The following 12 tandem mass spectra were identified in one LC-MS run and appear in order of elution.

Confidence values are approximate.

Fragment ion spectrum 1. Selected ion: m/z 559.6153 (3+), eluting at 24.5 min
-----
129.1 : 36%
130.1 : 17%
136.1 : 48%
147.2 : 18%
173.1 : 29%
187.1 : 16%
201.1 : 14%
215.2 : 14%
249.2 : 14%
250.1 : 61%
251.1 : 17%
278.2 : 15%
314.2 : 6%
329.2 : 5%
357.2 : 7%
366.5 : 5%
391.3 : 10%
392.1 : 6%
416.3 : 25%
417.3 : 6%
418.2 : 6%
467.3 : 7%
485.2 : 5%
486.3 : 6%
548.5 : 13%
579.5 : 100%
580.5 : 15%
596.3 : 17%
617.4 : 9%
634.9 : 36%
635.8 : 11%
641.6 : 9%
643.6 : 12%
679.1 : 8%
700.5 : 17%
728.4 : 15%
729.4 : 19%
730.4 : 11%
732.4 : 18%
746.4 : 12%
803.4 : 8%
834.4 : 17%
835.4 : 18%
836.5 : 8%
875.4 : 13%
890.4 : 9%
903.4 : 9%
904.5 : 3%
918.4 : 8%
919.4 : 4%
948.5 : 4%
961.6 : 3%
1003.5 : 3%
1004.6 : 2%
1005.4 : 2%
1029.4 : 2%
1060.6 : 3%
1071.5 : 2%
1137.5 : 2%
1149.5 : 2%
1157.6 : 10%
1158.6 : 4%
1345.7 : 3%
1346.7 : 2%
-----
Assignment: NYLEPGKECVQPATK (90%)
Protein's organism: Homo sapiens
Measured neutral mass: 1675.824 Da
Assignments:
- y1-H2O, 129.1
- imm. Y, 136.1
- y1, 147.2
- a2, 250.1
- b2, 278.2
- b3, 391.3
- y4, 416.3
- y4 iso1, 417.3
- y13^3, 467.3
- y11^2, 579.5
- b5, 617.4
- y12-H2O^2, 634.9
- y6 or y12^2, 643.6
- y13^2, 700.5
- y7-H2O, 728.4
- y7-NH3, 729.4
- y7-NH3 iso1, 730.4
- y7, 746.4
- y8, 875.4
- y9, 1003.5
- y9 iso1, 1004.6
- y10, 1060.6
- y11, 1157.6
- y11 iso1, 1158.6

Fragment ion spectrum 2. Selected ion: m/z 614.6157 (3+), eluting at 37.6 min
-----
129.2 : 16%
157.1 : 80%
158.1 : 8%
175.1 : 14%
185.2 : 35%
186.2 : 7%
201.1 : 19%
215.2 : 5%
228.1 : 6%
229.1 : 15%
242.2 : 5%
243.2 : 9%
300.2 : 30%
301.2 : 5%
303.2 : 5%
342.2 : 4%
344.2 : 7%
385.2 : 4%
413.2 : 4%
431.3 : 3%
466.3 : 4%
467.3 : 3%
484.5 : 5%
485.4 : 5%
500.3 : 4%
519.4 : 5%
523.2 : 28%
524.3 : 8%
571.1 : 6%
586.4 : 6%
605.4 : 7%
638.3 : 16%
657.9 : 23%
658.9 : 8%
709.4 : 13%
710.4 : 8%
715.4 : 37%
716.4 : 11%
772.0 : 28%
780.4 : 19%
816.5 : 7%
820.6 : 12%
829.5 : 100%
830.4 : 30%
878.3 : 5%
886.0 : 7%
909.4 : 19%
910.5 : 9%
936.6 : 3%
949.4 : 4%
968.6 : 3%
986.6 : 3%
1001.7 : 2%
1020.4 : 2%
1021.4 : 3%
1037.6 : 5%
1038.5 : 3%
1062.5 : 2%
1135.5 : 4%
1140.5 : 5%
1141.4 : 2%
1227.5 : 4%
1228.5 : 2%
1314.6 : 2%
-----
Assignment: ALDLDSSCKEAADGYQR (90%)
Protein's organism: Homo sapiens
Measured neutral mass: 1840.825 Da
Assignments:
- a2 or y1-H2O, 157.1
- y1, 175.1
- b2, 185.2
- b3, 300.2
- y2, 303.2
- a4, 385.2
- b4, 413.2
- y3, 466.3
- y9^2, 519.4
- y4, 523.2
- y4 iso1, 524.3
- y11-H2O^2, 605.4
- y5, 638.3
- y12^2, 657.9
- y6, 709.4
- y13^2, 715.4
- y14^2, 772.0
- y7, 780.4
- y15^2, 829.5
- y16^2, 886.0
- y8, 909.4
- y8 iso1, 910.5
- y9, 1037.6
- y9 iso1, 1038.5
- b10, 1062.5
- y10, 1140.5
- y10 iso1, 1141.4
- y11, 1227.5
- y11 iso1, 1228.5
- y12, 1314.6

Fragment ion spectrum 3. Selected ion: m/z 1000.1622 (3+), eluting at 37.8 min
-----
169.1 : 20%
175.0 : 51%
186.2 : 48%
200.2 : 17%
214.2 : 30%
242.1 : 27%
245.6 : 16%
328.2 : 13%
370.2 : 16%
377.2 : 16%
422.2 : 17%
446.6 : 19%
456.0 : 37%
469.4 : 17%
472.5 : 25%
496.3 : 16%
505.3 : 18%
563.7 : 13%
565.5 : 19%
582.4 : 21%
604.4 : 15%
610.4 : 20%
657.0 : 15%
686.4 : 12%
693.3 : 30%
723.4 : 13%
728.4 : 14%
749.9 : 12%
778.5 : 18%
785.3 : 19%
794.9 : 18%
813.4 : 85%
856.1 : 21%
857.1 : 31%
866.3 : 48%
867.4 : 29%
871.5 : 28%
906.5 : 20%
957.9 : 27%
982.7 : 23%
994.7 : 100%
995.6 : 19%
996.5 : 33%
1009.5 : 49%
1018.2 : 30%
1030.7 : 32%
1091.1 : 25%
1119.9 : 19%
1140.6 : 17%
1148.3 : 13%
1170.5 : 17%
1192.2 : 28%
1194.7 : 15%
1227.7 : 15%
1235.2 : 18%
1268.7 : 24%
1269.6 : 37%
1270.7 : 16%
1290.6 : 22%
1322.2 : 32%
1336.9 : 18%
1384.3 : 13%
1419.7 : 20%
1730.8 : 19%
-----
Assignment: AANRDLATPVMQPCTALDSHKELNTSSK (90%)
Protein's organism: Homo sapiens
Measured neutral mass: 2997.465 Da
Assignments:
- y4, 422.2
- b9^2, 456.0
- y7, 778.5
- b15^2 or a8, 785.3
- b8, 813.4
- y16-H2O^2 or y24-H2O^3, 857.1
- y16^2, 866.3
- y8, 906.5
- b10, 1009.5
- b11, 1140.6
- b12, 1268.7
- y26-H2O^2, 1419.7
- y16, 1730.8

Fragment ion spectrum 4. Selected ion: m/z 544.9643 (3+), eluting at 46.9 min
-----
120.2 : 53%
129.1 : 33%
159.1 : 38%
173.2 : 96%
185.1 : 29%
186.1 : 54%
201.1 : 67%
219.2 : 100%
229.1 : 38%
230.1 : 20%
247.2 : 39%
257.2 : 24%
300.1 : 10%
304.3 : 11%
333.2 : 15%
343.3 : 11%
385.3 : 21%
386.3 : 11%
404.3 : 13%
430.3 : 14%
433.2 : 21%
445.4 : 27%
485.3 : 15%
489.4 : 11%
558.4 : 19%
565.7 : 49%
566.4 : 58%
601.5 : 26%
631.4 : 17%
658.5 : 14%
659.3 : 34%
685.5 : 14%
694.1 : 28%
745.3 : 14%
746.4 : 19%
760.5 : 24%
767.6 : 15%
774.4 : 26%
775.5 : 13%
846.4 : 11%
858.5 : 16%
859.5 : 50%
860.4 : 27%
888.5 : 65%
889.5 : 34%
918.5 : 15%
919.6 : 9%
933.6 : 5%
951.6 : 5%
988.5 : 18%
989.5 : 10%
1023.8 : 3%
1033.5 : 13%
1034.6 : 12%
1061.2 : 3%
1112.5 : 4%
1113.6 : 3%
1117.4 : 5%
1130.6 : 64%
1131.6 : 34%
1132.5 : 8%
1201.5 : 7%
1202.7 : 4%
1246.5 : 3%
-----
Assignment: VFANAPDSACVIGLKK (90%)
Protein's organism: Homo sapiens
Measured neutral mass: 1631.871 Da
Assignments:
- imm. F, 120.2
- y1-H2O, 129.1
- a2, 219.2
- b2-H2O, 229.1
- b2, 247.2
- y2-H2O, 257.2
- b3-H2O, 300.1
- a4, 404.3
- y4, 445.4
- b5-H2O, 485.3
- y5, 558.4
- y11^2, 565.7
- y12^2, 601.5
- y13^2, 658.5
- y14^2, 694.1
- y7, 760.5
- y15^2, 767.6
- y9, 918.5
- y9 iso1, 919.6
- y10, 1033.5
- y11-H2O, 1112.5
- y11, 1130.6
- y11 iso1, 1131.6
- y12, 1201.5
- y12 iso1, 1202.7

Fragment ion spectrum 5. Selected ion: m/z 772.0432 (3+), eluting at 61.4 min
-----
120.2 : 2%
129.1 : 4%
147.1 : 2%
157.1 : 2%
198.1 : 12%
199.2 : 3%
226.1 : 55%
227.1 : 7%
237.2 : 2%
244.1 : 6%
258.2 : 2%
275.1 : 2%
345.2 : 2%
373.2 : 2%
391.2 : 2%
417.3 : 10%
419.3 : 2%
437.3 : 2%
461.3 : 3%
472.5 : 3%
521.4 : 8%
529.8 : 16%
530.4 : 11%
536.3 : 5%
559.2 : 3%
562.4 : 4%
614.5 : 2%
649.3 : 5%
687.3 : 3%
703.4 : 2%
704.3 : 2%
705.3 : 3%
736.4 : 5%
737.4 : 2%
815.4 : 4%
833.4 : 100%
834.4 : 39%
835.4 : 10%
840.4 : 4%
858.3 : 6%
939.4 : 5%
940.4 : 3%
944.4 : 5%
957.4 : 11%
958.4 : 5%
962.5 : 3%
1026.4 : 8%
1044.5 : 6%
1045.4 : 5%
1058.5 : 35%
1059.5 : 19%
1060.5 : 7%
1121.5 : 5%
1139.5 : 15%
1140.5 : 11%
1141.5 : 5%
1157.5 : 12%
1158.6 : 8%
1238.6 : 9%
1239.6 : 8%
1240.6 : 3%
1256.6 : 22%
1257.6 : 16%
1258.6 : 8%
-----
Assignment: ENFCNIHVSLVPQPSSTGEQK (90%)
Protein's organism: Homo sapiens
Measured neutral mass: 2313.108 Da
Assignments:
- y1-H2O, 129.1
- y1, 147.1
- b2-H2O, 226.1
- b2, 244.1
- y2-NH3, 258.2
- y2, 275.1
- b3-H2O, 373.2
- b3, 391.2
- y8^2, 417.3
- y4, 461.3
- y10^2, 529.8
- y5, 562.4
- y6, 649.3
- y7, 736.4
- y7 iso1, 737.4
- y8-H2O, 815.4
- y8, 833.4
- y8 iso1, 834.4
- b7-H2O, 840.4
- b7, 858.3
- b8-H2O, 939.4
- y9-NH3, 944.4
- b8, 957.4
- b8 iso1, 958.4
- y18^2, 962.5
- b9-H2O, 1026.4
- b9, 1044.5
- b9 iso1, 1045.4
- y10, 1058.5
- y10 iso1, 1059.5
- b10-H2O, 1139.5
- b10-H2O iso1, 1140.5
- y11 or b10, 1157.5
- b11-H2O, 1238.6
- b11-H2O iso1, 1239.6
- b11, 1256.6
- b11 iso1, 1257.6

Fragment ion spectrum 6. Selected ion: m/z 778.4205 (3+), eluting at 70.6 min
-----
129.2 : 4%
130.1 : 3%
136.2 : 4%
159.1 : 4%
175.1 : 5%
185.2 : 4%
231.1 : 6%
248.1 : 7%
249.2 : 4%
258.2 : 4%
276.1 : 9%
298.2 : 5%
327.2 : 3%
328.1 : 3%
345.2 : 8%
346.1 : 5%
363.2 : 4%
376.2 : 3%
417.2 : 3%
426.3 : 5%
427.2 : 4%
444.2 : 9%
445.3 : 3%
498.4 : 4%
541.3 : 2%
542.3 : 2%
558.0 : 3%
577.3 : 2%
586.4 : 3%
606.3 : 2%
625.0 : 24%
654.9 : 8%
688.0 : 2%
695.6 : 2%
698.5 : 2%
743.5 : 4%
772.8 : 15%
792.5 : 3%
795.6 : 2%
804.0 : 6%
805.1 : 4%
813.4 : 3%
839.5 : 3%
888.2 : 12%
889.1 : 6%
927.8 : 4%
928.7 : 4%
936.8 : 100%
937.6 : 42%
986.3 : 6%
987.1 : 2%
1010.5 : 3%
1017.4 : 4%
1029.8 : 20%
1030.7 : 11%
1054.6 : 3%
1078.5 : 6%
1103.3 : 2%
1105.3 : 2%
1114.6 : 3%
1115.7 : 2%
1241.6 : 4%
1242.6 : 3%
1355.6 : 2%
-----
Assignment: QFSVPPAPTRPSCPAVAEIPLR (90%)
Protein's organism: Homo sapiens
Measured neutral mass: 2332.240 Da
Assignments:
- y1, 175.1
- a2, 248.1
- b2-H2O, 258.2
- b2, 276.1
- b3-H2O, 345.2
- b3, 363.2
- b4-H2O, 444.2
- y4, 498.4
- y18^3 or b12-NH3^2, 625.0
- y6, 698.5
- parent-H2O^3, 772.8
- y15^2, 804.0
- y16^2, 839.5
- y17^2, 888.2
- y18^2, 936.8
- y19^2, 986.3
- y20^2, 1029.8
- y21^2, 1103.3

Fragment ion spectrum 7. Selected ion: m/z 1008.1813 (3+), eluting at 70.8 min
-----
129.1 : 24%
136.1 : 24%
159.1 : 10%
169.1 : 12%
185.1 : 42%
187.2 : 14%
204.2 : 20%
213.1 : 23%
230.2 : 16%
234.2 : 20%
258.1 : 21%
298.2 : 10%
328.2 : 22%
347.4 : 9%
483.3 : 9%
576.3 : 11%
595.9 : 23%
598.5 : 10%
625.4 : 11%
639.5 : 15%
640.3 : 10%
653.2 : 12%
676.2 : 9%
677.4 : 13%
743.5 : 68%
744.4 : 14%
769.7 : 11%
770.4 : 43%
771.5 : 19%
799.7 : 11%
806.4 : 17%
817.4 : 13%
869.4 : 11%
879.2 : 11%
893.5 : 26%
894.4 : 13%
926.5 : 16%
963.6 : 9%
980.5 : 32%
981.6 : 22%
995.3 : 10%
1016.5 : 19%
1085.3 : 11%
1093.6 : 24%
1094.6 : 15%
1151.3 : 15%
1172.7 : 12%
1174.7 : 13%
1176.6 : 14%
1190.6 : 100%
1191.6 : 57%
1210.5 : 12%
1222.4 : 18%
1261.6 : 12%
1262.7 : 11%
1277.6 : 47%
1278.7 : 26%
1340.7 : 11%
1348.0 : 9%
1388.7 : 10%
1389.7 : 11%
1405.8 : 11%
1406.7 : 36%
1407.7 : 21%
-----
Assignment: VIDPVTGKPCAGTTYLESPLSSETTQLSK (90%)
Protein's organism: Homo sapiens
Measured neutral mass: 3021.522 Da
Assignments:
- y1-H2O, 129.1
- imm. Y, 136.1
- a2, 185.1
- b2, 213.1
- y2, 234.2
- b3, 328.2
- y5, 576.3
- y11^2, 595.9
- b6, 625.4
- y12^2, 639.5
- y6, 677.4
- b15-H2O^2, 743.5
- y7, 806.4
- y8, 893.5
- y8 iso1, 894.4
- y9, 980.5
- y9 iso1, 981.6
- y10, 1093.6
- y10 iso1, 1094.6
- y11, 1190.6
- y11 iso1, 1191.6
- y12, 1277.6
- y12 iso1, 1278.7
- b14, 1340.7
- y13-H2O, 1388.7
- y27^2, 1405.8
- y13, 1406.7
- y13 iso1, 1407.7

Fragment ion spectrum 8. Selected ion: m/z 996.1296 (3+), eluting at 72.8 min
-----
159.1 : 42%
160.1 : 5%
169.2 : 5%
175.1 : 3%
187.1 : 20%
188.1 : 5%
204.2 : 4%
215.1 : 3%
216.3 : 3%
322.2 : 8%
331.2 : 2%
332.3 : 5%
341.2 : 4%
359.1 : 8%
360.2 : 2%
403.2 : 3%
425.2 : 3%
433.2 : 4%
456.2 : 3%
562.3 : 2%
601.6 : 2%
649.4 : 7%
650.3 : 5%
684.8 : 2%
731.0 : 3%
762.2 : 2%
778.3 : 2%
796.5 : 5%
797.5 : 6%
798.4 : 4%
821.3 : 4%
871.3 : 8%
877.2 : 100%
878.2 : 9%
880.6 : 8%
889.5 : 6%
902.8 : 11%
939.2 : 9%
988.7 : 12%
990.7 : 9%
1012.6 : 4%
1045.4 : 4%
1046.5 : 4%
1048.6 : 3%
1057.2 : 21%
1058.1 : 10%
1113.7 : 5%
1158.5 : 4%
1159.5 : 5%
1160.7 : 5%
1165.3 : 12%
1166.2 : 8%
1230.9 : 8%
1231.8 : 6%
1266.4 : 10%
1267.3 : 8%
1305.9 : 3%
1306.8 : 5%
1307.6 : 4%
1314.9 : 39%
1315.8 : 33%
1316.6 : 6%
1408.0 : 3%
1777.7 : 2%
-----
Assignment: DGWPAMCIHGDKSQPERDWVLNEFR (90%)
Protein's organism: Homo sapiens
Measured neutral mass: 2985.367 Da
Assignments:
- imm. W, 159.1
- y1, 175.1
- y2, 322.2
- a3, 331.2
- b3-H2O, 341.2
- b3, 359.1
- b3 iso1, 360.2
- y3-H2O, 433.2
- b4, 456.2
- y11^2, 731.0
- b16^2, 877.2
- y14^2, 902.8
- y23^3, 939.2
- y16^2, 988.7
- b18^2, 1012.6
- y17^2, 1057.2
- y18^2, 1113.7
- y19^2, 1165.3
- y20^2, 1230.9
- y21^2, 1266.4
- y22^2, 1314.9
- y23^2, 1408.0

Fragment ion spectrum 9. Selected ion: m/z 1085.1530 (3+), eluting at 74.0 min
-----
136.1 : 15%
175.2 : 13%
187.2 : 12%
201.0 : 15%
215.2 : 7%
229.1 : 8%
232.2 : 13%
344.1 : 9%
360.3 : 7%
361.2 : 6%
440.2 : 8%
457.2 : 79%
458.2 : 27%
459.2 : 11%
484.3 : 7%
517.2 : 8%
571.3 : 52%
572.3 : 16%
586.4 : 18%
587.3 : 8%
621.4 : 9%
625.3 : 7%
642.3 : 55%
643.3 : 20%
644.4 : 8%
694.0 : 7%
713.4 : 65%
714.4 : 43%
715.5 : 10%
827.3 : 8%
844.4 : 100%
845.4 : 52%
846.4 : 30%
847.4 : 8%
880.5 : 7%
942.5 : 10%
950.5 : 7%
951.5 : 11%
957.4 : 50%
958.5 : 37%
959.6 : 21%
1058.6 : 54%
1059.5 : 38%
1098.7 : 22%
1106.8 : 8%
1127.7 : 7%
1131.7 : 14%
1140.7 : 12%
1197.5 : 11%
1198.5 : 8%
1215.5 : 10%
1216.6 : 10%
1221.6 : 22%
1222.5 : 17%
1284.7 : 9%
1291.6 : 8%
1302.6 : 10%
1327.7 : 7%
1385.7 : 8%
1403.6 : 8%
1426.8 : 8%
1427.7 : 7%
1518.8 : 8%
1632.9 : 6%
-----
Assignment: DLDGTCSLHTTASTLDDDGNYTIMAANPQGR (90%)
Protein's organism: Homo sapiens
Measured neutral mass: 3252.437 Da
Assignments:
- imm. Y, 136.1
- y1, 175.2
- a2 or b4^2, 201.0
- y2-NH3, 215.2
- b2, 229.1
- y2, 232.2
- b3, 344.1
- y3, 360.3
- y4-NH3, 440.2
- y4, 457.2
- y4 iso1, 458.2
- b5-H2O, 484.3
- y5, 571.3
- y5 iso1, 572.3
- y6-NH3, 625.3
- y6, 642.3
- y6 iso1, 643.3
- y7, 713.4
- y8-NH3, 827.3
- y8, 844.4
- y8 iso1, 845.4
- b9, 942.5
- y9, 957.4
- y9 iso1, 958.5
- y10, 1058.6
- y10 iso1, 1059.5
- b21^2, 1098.7
- b12-H2O, 1197.5
- b12-H2O iso1, 1198.5
- b12, 1215.5
- y11, 1221.6
- y11 iso1, 1222.5
- b13, 1302.6
- b14, 1403.6

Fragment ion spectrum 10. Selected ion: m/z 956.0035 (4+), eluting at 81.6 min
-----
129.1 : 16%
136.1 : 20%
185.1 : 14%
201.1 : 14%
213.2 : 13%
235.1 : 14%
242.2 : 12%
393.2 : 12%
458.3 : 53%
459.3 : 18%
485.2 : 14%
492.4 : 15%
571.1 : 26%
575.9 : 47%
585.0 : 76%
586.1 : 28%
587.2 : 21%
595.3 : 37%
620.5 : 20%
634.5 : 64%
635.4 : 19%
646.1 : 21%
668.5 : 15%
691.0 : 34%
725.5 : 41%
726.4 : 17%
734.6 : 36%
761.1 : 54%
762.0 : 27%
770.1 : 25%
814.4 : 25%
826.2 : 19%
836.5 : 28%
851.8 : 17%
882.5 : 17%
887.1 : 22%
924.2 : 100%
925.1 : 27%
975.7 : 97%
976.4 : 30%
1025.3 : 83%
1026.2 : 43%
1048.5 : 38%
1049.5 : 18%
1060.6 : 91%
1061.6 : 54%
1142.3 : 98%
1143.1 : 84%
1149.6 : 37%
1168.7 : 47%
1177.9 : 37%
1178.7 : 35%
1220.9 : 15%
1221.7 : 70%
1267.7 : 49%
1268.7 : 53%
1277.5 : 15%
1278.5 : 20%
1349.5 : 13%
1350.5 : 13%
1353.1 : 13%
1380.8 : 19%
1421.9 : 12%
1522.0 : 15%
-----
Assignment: VGTETVRAPGSLVISAYAVCPDITATVTPDLKHPEGR (90%)
Protein's organism: Homo sapiens
Measured neutral mass: 3819.985 Da
Assignments:
- a2, 129.1
- imm. Y, 136.1
- y4, 458.3
- y4 iso1, 459.3
- b12^2, 585.0
- y5, 595.3
- b13^2, 634.5
- b14^2, 691.0
- b15^2, 734.6
- b16^2, 770.1
- b8, 814.4
- y7, 836.5
- b17^2, 851.8
- b18^2, 887.1
- y17^2, 924.2
- y18^2, 975.7
- y19^2, 1025.3
- y9, 1048.5
- y9 iso1, 1049.5
- y20^2, 1060.6
- y21^2, 1142.3
- y10, 1149.6
- b12, 1168.7
- y22^2, 1177.9
- b13, 1267.7
- y24^2, 1277.5
- b14, 1380.8
- y14 or b16-NH3, 1522.0

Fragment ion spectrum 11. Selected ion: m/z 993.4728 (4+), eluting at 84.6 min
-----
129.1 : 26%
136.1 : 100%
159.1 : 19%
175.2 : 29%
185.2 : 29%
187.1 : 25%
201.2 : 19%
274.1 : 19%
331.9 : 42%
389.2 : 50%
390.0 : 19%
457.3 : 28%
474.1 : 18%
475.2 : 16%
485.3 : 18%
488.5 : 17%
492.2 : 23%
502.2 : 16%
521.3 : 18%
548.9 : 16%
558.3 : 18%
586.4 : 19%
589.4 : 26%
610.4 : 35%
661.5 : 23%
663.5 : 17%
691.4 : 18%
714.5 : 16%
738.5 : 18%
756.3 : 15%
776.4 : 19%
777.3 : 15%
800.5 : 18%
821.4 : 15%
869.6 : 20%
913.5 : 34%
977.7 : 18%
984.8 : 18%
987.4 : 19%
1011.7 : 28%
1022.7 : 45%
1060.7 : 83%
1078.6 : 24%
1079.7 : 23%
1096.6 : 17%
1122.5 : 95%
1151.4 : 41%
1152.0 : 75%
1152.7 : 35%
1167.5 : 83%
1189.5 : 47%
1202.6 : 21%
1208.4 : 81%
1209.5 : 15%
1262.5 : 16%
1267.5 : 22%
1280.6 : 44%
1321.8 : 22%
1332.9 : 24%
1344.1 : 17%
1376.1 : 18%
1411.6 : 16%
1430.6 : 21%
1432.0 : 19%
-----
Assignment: EGYGLSWNSNLSGHLLSASDDHTVCLWDINAGPKEGK (90%)
Protein's organism: Homo sapiens
Measured neutral mass: 3969.862 Da
Assignments:
- y1-H2O, 129.1
- imm. Y, 136.1
- imm. W, 159.1
- b2, 187.1
- b4-H2O, 389.2
- y9^2, 457.3
- a5, 492.2
- b5-H2O, 502.2
- y5, 558.3
- b6-H2O, 589.4
- y8, 800.5
- y24^3, 869.6
- y9, 913.5
- b19^2 or y28-H2O^3, 987.4
- y20^2, 1078.6
- y21^2 or y31^3, 1122.5
- y32^3, 1151.4
- y26^2, 1376.1
- y13, 1430.6
- y27^2, 1432.0

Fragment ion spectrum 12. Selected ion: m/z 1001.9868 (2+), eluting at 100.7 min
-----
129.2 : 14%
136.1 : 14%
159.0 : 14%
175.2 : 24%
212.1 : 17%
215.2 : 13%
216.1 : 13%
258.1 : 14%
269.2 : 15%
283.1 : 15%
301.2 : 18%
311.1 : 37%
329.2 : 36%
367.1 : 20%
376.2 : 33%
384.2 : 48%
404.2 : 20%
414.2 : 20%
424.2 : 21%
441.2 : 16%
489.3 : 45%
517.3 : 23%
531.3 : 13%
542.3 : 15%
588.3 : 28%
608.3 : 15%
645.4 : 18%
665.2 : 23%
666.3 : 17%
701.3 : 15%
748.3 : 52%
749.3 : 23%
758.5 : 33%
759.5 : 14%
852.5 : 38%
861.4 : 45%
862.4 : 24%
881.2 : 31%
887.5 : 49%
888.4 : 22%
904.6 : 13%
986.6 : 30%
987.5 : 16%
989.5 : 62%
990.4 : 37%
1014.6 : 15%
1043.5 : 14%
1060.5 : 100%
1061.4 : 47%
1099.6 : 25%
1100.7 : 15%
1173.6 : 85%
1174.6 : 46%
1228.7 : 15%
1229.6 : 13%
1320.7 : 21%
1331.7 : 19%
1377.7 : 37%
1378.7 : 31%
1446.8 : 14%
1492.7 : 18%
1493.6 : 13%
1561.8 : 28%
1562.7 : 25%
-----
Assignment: EIGPNDGFLAQLCQLNDR (90%)
Protein's organism: Homo sapiens
Measured neutral mass: 2001.959 Da
Assignments:
- y1, 175.2
- a2, 215.2
- b3-NH3, 283.1
- y3, 404.2
- y4, 517.3
- b6-H2O, 608.3
- y5, 645.4
- b7-H2O, 665.2
- y6, 748.3
- y6 iso1, 749.3
- y15^2, 852.5
- y7, 861.4
- y7 iso1, 862.4
- y16^2, 881.2
- y8, 989.5
- y8 iso1, 990.4
- b10, 1014.6
- y9-NH3, 1043.5
- y9, 1060.5
- y9 iso1, 1061.4
- y10, 1173.6
- y10 iso1, 1174.6
- y11, 1320.7
- y12, 1377.7
- y12 iso1, 1378.7
- y13, 1492.7
- y13 iso1, 1493.6

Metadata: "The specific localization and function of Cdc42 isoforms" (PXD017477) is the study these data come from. The sample was obtained from Homo sapiens. GFP-Trap pull-down from transfected HEK cell lysates, on-bead trypsin/LysC digestion, C18 StageTip desalting; nanoLC C18 50 cm, 100 min gradient, Orbitrap Fusion with HCD and ion-trap MS/MS; Sequest HT/Proteome Discoverer search results (.msf). Sample details: strain: HEK; material: cell lysate; extract: GFP-Trap immunoprecipitation, on-bead trypsin/LysC digest; time: 2 days after transfection. Proteolytic enzyme: trypsin. Instrument = Orbitrap Fusion; fragmentation = HCD. Fragment m/z values are accurate only to about 0.5.